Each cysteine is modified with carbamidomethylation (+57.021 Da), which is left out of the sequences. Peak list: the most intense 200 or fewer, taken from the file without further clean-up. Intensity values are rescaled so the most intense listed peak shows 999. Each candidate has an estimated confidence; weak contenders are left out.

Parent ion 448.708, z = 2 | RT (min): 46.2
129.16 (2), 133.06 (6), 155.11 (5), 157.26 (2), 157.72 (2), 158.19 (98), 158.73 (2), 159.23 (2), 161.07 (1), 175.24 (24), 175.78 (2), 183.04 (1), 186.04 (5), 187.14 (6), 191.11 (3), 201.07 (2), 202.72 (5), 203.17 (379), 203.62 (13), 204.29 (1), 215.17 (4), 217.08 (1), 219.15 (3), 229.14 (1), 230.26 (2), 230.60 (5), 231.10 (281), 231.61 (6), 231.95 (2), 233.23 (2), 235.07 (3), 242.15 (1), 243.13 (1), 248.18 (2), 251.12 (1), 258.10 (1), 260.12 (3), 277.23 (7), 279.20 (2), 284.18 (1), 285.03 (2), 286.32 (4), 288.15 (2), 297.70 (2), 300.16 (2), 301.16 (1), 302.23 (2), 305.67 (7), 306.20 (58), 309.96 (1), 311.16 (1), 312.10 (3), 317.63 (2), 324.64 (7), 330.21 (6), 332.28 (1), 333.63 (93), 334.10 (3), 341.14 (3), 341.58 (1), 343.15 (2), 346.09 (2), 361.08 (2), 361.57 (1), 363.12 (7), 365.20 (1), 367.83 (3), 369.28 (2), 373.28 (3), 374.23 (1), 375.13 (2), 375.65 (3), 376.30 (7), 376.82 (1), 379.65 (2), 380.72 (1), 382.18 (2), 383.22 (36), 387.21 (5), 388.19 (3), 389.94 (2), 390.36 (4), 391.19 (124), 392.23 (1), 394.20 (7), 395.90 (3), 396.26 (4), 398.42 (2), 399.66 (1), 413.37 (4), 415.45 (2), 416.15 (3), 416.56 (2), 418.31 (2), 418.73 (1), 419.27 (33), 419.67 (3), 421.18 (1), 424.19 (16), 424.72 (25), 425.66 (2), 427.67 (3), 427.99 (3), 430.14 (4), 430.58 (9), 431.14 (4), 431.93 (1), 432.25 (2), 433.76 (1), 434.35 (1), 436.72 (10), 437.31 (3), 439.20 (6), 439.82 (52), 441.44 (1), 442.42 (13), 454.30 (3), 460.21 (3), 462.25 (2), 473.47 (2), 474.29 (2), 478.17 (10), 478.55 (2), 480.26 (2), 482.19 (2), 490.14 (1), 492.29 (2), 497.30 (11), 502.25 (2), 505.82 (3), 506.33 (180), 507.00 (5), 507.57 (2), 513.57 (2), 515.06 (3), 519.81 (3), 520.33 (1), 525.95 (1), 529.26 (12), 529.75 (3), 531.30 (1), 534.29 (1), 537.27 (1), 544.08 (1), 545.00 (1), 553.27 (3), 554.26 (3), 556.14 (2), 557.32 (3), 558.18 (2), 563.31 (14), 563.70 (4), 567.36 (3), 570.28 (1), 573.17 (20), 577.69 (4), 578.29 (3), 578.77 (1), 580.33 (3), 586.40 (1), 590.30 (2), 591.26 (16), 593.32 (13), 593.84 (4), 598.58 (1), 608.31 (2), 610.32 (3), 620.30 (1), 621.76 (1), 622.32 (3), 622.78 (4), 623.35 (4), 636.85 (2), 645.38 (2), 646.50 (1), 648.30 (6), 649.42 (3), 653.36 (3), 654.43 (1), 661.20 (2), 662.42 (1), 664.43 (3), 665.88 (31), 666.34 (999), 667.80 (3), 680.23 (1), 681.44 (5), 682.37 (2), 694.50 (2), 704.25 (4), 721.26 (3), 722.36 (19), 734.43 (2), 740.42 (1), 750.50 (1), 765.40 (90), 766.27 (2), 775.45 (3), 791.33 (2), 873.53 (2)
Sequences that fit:
1) MVCSLMR - 99%
Molecular formula: C35H65N11O10S3 | Share of listed intensity explained: 79% | Backbone bonds with an ion: 6 of 6 | Protein match: Small ribosomal subunit protein uS7 domain-containing protein (AB1Y20_010443, A0AB34IPS4) | Order not shown by the fragments: none
Fragment annotation: y1+ at 175.24, y2+ at 306.20, y3+ at 419.27, y4+ at 506.33, y5+ at 666.34, y5++ at 333.63, y6+ at 765.40, y6++ at 383.22, b2+ at 231.10, b3+ at 391.19, y1-NH3+ at 158.19, b5-H2O+ at 573.17, a2+ at 203.17, parent-H2O++ at 439.82, b3+ M+1 at 392.23, y6+ M+1 at 766.27

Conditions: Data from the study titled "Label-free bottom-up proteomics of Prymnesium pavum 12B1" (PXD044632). The sample was taken from Prymnesium parvum. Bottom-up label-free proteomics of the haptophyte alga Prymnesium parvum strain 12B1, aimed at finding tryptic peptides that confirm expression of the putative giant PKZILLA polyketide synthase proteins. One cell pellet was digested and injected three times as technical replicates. Conditions of this sample: strain: 12B1; material: lyophilized cell pellet; extract: tryptic peptides (urea/SDS lysate). Protease used: trypsin. MS2 spectra: CID, acquired on Orbitrap Fusion. Fragments were measured at unit resolution, so match them within 0.5 m/z.